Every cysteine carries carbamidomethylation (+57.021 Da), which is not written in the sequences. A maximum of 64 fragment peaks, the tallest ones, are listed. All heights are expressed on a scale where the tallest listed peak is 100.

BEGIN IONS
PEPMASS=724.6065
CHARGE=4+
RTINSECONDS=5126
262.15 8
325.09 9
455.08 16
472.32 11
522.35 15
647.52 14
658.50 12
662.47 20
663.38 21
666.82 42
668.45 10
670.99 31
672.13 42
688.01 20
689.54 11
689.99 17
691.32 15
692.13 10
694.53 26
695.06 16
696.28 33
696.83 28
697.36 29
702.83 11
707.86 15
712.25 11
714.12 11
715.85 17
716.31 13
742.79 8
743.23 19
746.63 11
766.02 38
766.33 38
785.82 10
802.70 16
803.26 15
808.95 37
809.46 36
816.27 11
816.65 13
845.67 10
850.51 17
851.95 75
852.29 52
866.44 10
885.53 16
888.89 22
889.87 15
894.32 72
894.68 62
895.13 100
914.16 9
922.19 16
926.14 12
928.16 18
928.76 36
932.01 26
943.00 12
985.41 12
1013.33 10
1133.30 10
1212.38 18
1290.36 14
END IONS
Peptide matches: {"LTQEQLDNFRQEVHGN(deam)GLSSYPHPK": "30%", "LTQEQ(deam)LDNFRQEVHGNGLSSYPHPK": "30%", "LTQEQLDN(deam)FRQEVHGNGLSSYPHPK": "10%", "LTQEQLDNFRQ(deam)EVHGNGLSSYPHPK": "5%", "something else": "25%"}
Observed mass: 2894.397 Da
What each peak is for the first candidate: b3-H2O at 325.09, b4 at 472.32, b18^3 at 694.53, b6-NH3 at 696.28, y20^3 at 766.02, y21^3 at 808.95, y22^3 at 851.95, y23^3 at 894.68, y9 at 985.41

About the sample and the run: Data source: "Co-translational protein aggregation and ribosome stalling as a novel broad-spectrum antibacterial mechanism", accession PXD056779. This one is from Escherichia coli. Recorded for this sample: material: cells. The protease here was trypsin. Spectra from LTQ Orbitrap Elite. MS2 resolution: low (0.5 m/z tolerance).